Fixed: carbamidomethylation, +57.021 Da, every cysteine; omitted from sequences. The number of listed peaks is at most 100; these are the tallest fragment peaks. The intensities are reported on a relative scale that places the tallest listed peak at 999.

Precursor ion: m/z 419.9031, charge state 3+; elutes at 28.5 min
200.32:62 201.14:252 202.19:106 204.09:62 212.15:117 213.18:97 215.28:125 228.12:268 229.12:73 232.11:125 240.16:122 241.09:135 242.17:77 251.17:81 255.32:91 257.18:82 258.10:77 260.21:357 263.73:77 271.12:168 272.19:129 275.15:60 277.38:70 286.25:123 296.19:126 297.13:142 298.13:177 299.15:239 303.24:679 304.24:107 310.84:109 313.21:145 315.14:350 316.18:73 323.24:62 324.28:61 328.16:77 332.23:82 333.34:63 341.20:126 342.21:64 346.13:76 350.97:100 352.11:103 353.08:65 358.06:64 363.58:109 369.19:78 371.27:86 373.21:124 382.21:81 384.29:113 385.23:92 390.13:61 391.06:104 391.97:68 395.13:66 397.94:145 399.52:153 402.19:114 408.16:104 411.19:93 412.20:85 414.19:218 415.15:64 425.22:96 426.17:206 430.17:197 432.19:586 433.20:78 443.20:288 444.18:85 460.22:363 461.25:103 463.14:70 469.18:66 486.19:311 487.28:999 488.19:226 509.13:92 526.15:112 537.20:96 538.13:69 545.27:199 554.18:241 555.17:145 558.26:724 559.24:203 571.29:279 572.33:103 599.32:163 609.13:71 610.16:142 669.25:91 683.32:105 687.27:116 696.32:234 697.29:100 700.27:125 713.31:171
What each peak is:
m/z 260.21: y2 +IK
m/z 373.21: y3 +L
m/z 430.17: y4 +G
m/z 487.28: y5 +G
m/z 558.26: y6 +A
m/z 687.27: y7 +E
m/z 408.16: y8²⁺ +Q
m/z 315.14: b2 +KW
m/z 571.29: b4 +QQ
m/z 700.27: b5 +E
m/z 297.13: b2-H2O
m/z 298.13: b2-NH3
m/z 425.22: b3-H2O
m/z 426.17: b3-NH3
m/z 443.20: b3 or b8²⁺
m/z 488.19: y5+i
m/z 559.24: y6+i
m/z 572.33: b4+i
Best match: KWQQEAGGLIK (prob. 0.99)
Calculated monoisotopic mass: 1256.6877 Da
Precursor error: -0.2 ppm
Explained intensity: 32%
Bond coverage: 8 of 10
Neutral mass: 1256.687 Da

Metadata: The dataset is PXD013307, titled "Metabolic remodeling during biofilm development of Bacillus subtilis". The biological source of the sample is Bacillus subtilis subsp. subtilis NCIB 3610 = ATCC 6051 = DSM 10. The sample: strain: NCIB 3610; material: pellicle biofilm cells; time: 28 h. Digestion of the proteins employed trypsin. MS/MS fragmentation: HCD. Fragment m/z values are accurate only to about 0.5.